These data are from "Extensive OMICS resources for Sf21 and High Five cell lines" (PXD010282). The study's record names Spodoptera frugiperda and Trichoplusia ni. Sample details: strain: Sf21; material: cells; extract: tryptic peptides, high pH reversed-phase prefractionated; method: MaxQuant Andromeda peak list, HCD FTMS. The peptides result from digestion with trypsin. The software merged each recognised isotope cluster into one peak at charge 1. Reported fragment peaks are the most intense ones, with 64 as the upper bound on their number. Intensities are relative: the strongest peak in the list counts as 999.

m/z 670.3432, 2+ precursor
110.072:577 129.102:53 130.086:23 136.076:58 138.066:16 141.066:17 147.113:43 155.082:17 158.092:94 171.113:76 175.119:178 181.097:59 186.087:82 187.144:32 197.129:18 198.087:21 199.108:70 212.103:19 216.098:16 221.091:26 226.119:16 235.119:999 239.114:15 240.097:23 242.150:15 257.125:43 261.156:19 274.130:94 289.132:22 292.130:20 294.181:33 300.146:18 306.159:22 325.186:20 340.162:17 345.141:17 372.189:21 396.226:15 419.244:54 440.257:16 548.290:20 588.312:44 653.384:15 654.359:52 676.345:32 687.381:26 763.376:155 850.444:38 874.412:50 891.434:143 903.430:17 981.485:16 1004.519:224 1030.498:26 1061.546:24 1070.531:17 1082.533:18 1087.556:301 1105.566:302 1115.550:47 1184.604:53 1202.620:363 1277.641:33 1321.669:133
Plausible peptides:
- HPTLQSQEIMR: confident
Molecular formula: C56H94N18O18S
Theoretical neutral mass: 1338.6714 Da
Matched intensity: 75%
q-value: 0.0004
Protein's organism: Trichoplusia ni
Measured neutral mass: 1338.672 Da
Annotated peaks: y1+ = 175.119, y2+ = 306.159, y3+ = 419.244, y4+ = 548.290, y5+ = 676.345, y6+ = 763.376, y7+ = 891.434, y8+ = 1004.519, y9+ = 1105.566, y10+ = 1202.620, b2+ = 235.119, y1-NH3+ = 158.092, y2-NH3+ = 289.132, y7-NH3+ = 874.412, y9-H2O+ = 1087.556, y10-H2O+ = 1184.604, b8-H2O+ = 903.430, int(PT-CO) = 171.113, int(PT-H2O) = 181.097, int(QS-H2O) = 198.087, int(PT) = 199.108, int(QS) = 216.098, int(LQ) = 242.150, int(SQE) = 345.141, imm. H = 110.072